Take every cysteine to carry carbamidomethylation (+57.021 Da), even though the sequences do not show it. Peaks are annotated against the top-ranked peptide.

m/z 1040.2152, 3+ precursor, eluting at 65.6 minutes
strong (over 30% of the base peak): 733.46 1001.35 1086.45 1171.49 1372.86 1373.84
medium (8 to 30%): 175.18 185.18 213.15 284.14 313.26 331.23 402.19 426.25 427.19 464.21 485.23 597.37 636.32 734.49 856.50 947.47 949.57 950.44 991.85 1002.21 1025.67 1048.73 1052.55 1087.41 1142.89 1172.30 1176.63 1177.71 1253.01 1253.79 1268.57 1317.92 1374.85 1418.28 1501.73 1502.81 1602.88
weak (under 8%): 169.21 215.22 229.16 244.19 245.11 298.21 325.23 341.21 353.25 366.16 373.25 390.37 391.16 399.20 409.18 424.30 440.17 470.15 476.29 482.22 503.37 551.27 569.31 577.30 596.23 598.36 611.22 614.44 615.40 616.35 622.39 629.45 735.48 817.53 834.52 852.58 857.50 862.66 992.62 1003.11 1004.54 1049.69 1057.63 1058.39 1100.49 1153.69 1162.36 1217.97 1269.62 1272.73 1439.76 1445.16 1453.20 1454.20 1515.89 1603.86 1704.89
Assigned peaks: -
First choice: unknown

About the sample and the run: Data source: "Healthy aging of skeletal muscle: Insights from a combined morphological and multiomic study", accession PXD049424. In terms of species, the sample is from Homo sapiens. Sample conditions: material: skeletal muscle biopsy; clinical group: healthy (no neuromuscular disorder); extract: whole tissue protein lysate, tryptic digest. Protein digestion was performed with trypsin. The instrument was Orbitrap Fusion Lumos, and the fragmentation method was HCD. Expect fragment mass errors of up to 0.5 m/z.